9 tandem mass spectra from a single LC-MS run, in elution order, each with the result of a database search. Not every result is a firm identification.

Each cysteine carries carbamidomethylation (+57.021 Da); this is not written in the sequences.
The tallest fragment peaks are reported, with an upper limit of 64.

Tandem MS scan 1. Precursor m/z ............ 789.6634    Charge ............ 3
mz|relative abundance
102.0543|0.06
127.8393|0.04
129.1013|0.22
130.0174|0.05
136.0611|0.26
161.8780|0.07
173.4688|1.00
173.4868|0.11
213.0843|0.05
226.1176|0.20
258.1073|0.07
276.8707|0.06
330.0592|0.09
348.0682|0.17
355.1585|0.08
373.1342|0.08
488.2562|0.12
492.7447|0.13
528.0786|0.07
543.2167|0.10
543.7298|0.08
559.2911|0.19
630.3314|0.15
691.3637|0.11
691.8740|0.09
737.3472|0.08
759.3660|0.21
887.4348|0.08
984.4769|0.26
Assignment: SDSES(+79.97)KPDQEAEPQEAAGAQGR
Chance of being right: 30%
Lower-ranked matches: S(+79.97)DSESKPDQEAEPQEAAGAQGR [30%]; SDS(+79.97)ESKPDQEAEPQEAAGAQGR [25%]
These differ only in where the modification sits.
Matched peaks for the leading candidate:
488.26  y5
559.29  y6
630.33  y7
759.37  y8
887.43  y9
984.48  y10
492.74  y10++
543.22  b10-H3PO4++
355.16  internal-EPQ
373.13  internal-DQE
102.05  imm E

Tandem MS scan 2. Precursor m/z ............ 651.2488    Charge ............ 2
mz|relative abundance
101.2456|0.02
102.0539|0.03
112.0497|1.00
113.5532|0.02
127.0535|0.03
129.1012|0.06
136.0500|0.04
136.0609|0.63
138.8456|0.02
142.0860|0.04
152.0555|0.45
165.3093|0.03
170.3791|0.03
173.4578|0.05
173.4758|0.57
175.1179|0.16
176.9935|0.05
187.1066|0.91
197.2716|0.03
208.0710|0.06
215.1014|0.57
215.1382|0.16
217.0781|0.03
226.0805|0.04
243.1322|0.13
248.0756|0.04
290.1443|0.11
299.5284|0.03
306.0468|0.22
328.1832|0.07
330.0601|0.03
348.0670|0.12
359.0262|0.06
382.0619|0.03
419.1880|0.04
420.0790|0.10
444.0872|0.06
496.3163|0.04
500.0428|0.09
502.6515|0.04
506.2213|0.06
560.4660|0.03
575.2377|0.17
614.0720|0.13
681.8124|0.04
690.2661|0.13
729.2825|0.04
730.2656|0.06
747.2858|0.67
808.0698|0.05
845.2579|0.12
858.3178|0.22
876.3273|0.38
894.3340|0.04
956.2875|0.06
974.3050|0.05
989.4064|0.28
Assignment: DVLEGDS(+79.97)SEDR
Chance of being right: 95%
Lower-ranked matches: -
Formula: C47H77N14O27P; Mass error: +0.8 ppm; Order not shown by the fragments: D1-V2, G5-S7
Matched peaks:
175.12  y1
290.14  y2
419.19  y3
506.22  y4
845.26  y7
974.31  y8
215.10  b2
328.18  b3
575.24  y5-H3PO4
690.27  y6-H3PO4
747.29  y7-H3PO4
876.33  y8-H3PO4
956.29  y8-H2O
989.41  y9-H3PO4
187.11  a2
215.14  internal-LE-CO
243.13  internal-LE
102.05  imm E

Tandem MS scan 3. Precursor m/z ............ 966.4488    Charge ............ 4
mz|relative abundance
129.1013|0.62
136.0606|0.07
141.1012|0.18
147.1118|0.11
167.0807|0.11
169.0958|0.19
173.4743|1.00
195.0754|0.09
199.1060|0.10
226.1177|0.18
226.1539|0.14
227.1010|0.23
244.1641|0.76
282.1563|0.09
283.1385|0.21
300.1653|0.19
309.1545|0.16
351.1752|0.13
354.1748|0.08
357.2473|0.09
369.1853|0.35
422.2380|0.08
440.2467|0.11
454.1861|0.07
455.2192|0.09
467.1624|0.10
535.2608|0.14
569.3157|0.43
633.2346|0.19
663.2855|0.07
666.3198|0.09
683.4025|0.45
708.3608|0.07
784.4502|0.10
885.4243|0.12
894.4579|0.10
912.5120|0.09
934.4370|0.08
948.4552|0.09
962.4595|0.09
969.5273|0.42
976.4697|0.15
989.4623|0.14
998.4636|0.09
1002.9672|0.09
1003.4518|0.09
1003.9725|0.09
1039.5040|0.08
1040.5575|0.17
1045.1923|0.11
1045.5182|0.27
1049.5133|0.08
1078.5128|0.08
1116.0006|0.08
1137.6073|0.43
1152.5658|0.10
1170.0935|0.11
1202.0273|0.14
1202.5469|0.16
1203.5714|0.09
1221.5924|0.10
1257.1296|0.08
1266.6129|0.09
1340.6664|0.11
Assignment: GNKS(+79.97)PS(+79.97)PPDGSPAATPEIRVN(+0.98)HEPEPAGGATPGATLPK
Chance of being right: 85%
Lower-ranked matches: -
Formula: C159H254N46O62P2; Mass error: +1.3 ppm; Order not shown by the fragments: G1-K3, P5-T15, P16-E25, G29-A30, P32-T35
Matched peaks:
147.11  y1
244.16  y2
357.25  y3
683.40  y7
784.45  y8
912.51  y10
969.53  y11
1040.56  y12
1137.61  y13
569.32  y13++
1170.09  y23++
300.17  b3
467.16  b4
129.10  y1-H2O
226.15  y2-H2O
282.16  b3-H2O
283.14  b3-NH3
369.19  b4-H3PO4
633.23  b6-H3PO4
663.29  b14-H3PO4++
141.10  internal-PA-CO
169.10  internal-PA
199.11  internal-TP
226.12  internal-PAG
227.10  internal-PE
354.17  internal-PAGGA
440.25  internal-PGATL
455.22  internal-PAGGAT

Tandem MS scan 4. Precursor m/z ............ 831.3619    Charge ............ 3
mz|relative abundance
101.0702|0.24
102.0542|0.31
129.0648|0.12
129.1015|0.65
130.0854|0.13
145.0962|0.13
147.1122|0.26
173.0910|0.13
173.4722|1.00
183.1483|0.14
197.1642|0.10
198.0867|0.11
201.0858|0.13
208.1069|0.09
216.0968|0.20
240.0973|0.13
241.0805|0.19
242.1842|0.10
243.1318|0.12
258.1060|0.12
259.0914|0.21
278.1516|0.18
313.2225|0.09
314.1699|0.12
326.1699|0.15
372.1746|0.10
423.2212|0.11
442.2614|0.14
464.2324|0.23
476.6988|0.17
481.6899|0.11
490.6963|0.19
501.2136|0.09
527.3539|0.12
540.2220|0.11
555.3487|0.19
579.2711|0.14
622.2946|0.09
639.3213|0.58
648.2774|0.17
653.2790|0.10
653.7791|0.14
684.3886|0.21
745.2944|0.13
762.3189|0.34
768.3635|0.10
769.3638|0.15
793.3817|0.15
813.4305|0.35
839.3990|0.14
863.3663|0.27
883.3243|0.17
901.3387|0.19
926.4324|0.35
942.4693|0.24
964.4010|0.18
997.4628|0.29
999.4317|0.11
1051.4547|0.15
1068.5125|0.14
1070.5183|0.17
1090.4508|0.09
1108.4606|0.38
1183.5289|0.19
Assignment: KIAELEEEQSQGSTTNS(+79.97)DWMK selected as M+1
Chance of being right: 98%
Lower-ranked matches: -
Formula: C100H160N27O43PS; Order not shown by the fragments: K1-I2, S10-D18
Matched peaks:
147.11  y1
278.15  y2
464.23  y3
242.18  b2
313.22  b3
442.26  b4
555.35  b5
684.39  b6
813.43  b7
942.47  b8
1070.52  b9
129.10  y1-H2O
130.09  y1-NH3
648.28  y5-H3PO4
762.32  y6-H3PO4
863.37  y7-H3PO4
964.40  y8-H3PO4
1051.45  y9-H3PO4
1108.46  y10-H3PO4
527.35  a5
314.17  internal-IAE
372.17  internal-ELE
501.21  internal-ELEE
101.07  imm Q
102.05  imm E

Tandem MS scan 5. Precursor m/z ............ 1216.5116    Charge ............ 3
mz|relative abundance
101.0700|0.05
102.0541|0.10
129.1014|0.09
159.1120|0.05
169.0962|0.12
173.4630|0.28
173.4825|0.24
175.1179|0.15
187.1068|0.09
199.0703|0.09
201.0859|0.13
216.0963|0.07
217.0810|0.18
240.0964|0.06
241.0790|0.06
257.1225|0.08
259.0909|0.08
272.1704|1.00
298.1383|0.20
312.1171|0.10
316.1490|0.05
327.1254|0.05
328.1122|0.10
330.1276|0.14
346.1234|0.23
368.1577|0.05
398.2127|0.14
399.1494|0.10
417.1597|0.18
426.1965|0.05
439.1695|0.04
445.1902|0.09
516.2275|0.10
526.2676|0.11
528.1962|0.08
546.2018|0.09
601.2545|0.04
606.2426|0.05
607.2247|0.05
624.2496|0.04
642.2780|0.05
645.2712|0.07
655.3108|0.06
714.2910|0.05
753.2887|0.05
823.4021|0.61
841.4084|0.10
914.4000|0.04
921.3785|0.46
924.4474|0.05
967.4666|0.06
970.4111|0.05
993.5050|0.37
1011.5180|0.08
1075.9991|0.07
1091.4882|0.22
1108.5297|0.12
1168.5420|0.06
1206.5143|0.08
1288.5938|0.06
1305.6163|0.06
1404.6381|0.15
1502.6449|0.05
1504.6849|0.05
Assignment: VSEEAESQQQWDT(+79.97)SKGEQVSQN(+0.98)GLPAEQGS(+79.97)PR
Chance of being right: 90%
Lower-ranked matches: -
Formula: C143H225N43O65P2; Mass error: +0.9 ppm; Order not shown by the fragments: V1-S2, S7-Q21, G23-L24, P25-A26, Q28-G29
Matched peaks:
175.12  y1
272.17  y2
439.17  y3
624.25  y5
753.29  y6
921.38  y8
1091.49  y10
1206.51  y11
187.11  b2
316.15  b3
445.19  b4
516.23  b5
645.27  b6
398.21  y4-H3PO4
526.27  y5-H3PO4
606.24  y5-H2O
607.22  y5-NH3
655.31  y6-H3PO4
823.40  y8-H3PO4
993.51  y10-H3PO4
1108.53  y11-H3PO4
1502.64  y14-H2O
169.10  b2-H2O
298.14  b3-H2O
714.29  b7-H2O
970.41  b9-H2O
159.11  a2
199.07  internal-SE-H2O
201.09  internal-EA
216.10  internal-SQ
217.08  internal-SE
241.08  internal-EE-H2O
257.12  internal-QQ
259.09  internal-EE
312.12  internal-EEA-H2O
328.11  internal-SEE-H2O
330.13  internal-EEA
346.12  internal-SEE
417.16  internal-SEEA
426.20  internal-PAEQ
101.07  imm Q
102.05  imm E

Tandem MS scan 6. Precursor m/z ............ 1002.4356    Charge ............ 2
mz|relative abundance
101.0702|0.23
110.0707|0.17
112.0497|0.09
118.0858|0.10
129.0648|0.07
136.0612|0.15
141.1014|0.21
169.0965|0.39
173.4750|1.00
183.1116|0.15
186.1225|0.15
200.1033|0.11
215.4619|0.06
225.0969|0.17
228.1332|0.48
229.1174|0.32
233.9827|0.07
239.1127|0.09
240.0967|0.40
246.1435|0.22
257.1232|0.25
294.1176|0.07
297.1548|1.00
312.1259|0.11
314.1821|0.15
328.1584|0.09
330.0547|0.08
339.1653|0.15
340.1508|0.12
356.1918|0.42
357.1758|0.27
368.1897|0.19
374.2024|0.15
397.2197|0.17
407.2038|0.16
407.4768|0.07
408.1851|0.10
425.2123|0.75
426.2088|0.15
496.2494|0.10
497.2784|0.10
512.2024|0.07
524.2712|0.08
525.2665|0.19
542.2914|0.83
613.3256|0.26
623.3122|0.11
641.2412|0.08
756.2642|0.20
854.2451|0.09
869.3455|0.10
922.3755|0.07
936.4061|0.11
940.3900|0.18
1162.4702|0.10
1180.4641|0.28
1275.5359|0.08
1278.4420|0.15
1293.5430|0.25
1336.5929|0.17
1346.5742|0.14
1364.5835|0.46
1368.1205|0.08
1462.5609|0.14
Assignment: HSSLPTES(+79.97)DEDIAPAQQV
Chance of being right: 95%
Lower-ranked matches: -
Formula: C80H127N22O36P; Mass error: +2.3 ppm; Order not shown by the fragments: H1-S2, P5-T6, E7-D11, P14-A15
Matched peaks:
118.09  y1
246.14  y2
374.20  y3
542.29  y5
613.33  y6
225.10  b2
312.13  b3
425.21  b4
623.31  b6
1278.44  b11
1462.56  b13
228.13  y2-H2O
229.12  y2-NH3
356.19  y3-H2O
357.18  y3-NH3
525.27  y5-NH3
294.12  b3-H2O
407.20  b4-H2O
936.41  b9-H3PO4
1180.46  b11-H3PO4
1293.54  b12-H3PO4
1364.58  b13-H3PO4
397.22  a4
297.15  internal-PAQ
328.16  internal-AQQ
368.19  internal-APAQ
101.07  imm Q
110.07  imm H

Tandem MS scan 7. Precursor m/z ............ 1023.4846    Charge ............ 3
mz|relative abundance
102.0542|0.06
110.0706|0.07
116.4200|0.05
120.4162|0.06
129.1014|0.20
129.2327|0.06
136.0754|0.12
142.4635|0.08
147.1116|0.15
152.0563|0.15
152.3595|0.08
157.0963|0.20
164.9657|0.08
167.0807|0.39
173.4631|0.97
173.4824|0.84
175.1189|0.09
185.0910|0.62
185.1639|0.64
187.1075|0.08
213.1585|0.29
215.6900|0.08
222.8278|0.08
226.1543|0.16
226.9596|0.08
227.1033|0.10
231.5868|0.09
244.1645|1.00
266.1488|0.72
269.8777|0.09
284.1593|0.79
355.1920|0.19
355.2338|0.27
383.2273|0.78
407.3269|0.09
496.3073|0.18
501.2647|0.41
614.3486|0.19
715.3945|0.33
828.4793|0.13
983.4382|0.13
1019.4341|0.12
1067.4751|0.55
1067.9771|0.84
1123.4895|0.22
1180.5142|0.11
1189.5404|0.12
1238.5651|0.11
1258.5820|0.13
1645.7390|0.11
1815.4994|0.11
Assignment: VIPSVVIEPAS(+79.97)NHEEEGEN(+0.98)EITIGAEPK
Chance of being right: 70%
Lower-ranked matches: VIPSVVIEPAS(+79.97)N(+0.98)HEEEGENEITIGAEPK [15%]
Matched peaks for the leading candidate:
147.11  y1
244.16  y2
187.11  y3++
501.26  y5
614.35  y6
715.39  y7
828.48  y8
1645.74  y15
213.16  b2
496.31  b5
129.10  y1-H2O
226.15  y2-H2O
355.19  y3-H2O
983.44  y18-H3PO4++
1067.48  y20-H3PO4++
185.16  a2
266.15  internal-PSV-H2O
284.16  internal-PSV
383.23  internal-PSVV
102.05  imm E
110.07  imm H
1067.98  y20-H3PO4++ isotope

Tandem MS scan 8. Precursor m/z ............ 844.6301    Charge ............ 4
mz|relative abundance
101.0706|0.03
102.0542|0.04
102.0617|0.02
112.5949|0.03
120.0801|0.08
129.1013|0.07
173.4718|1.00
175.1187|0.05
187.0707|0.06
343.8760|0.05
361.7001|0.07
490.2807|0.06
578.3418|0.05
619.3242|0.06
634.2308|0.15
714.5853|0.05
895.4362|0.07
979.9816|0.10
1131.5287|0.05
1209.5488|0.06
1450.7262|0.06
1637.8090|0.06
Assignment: SRS(+79.97)PGS(+79.97)PVGEGTGSPPKWQIGEQEFEALMR selected as M+1
Chance of being right: 45%
Lower-ranked matches: S(+79.97)RSPGS(+79.97)PVGEGTGSPPKWQIGEQEFEALMR selected as M+1 [15%]; S(+79.97)RS(+79.97)PGSPVGEGTGSPPKWQIGEQEFEALMR selected as M+1 [10%]; SRS(+79.97)PGSPVGEGTGS(+79.97)PPKWQIGEQEFEALMR selected as M+1 [10%]
These differ only in where the modification sits.
Matched peaks for the leading candidate:
175.12  y1
490.28  y4
619.32  y5
895.44  y7
1209.55  y10
979.98  y16++
634.23  b6-H3PO4
101.07  imm Q
102.05  imm E
120.08  imm F

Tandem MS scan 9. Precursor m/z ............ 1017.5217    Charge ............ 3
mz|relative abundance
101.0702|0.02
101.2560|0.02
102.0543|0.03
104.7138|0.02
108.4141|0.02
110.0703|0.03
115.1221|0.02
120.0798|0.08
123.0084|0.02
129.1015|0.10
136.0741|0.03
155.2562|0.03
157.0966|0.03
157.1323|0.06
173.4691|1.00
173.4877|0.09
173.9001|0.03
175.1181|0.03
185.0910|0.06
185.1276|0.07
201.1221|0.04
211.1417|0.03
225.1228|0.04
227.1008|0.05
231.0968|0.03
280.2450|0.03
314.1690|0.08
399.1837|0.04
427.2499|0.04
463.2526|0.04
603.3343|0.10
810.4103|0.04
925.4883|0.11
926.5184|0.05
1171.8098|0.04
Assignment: ALELEPLELEGSLAGS(+79.97)PPGLAPPQPPPHR selected as M+1
Chance of being right: 50%
Lower-ranked matches: ALELEPLELEGS(+79.97)LAGSPPGLAPPQPPPHR selected as M+1 [5%]
These differ only in where the modification sits.
Matched peaks for the leading candidate:
175.12  y1
603.33  y5
925.49  y8
463.25  y8++
185.13  b2
314.17  b3
427.25  b4
157.13  a2
101.07  imm Q
102.05  imm E
110.07  imm H

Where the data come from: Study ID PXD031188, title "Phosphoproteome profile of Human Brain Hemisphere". The sample was taken from Homo sapiens. Experimental condition: material: brain, frontal cortex; hemisphere: left; extract: TiO2 phosphopeptide enrichment. Protein cleavage by trypsin. Instrument used: Orbitrap Fusion. Fragmentation used: HCD.